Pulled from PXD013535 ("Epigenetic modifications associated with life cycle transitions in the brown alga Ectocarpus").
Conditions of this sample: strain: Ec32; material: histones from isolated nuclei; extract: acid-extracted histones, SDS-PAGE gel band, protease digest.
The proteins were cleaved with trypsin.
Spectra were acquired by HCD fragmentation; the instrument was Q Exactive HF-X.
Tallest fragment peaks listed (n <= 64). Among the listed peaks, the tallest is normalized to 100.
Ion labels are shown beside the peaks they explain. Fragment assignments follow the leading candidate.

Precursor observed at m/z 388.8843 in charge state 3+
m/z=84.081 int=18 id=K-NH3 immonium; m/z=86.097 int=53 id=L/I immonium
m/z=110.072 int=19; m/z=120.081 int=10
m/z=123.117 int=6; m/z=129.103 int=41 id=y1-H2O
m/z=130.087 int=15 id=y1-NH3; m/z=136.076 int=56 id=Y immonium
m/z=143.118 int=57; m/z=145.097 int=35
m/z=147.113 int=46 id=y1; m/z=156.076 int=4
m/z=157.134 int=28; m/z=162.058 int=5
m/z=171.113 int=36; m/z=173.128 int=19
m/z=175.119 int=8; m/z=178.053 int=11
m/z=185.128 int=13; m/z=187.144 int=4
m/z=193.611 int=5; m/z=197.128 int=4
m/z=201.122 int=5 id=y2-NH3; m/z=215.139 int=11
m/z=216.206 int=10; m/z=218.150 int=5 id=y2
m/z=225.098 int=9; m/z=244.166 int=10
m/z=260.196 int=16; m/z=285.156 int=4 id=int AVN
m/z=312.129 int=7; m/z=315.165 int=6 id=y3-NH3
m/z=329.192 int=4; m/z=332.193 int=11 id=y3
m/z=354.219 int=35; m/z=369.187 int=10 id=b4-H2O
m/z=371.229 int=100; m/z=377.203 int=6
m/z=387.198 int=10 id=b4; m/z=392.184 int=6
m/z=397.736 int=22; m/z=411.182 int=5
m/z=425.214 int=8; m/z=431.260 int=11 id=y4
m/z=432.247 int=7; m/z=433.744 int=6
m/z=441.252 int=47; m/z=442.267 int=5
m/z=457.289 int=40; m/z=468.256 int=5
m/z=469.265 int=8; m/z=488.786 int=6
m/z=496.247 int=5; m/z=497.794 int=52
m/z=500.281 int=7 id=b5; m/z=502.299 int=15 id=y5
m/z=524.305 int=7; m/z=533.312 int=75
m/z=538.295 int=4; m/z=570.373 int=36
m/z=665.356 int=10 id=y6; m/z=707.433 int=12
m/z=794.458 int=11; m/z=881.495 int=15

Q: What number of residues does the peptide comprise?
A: Residues: 11.

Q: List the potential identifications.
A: KGNSLYAVNAK [99%]
Probably co-isolated: VALSSHLGRPK/3 at m/z 388.90, with b2 171.113, y2 244.166, b4 371.229, y4 457.289, y5 570.373, y6 707.433, y7 794.458, y8 881.495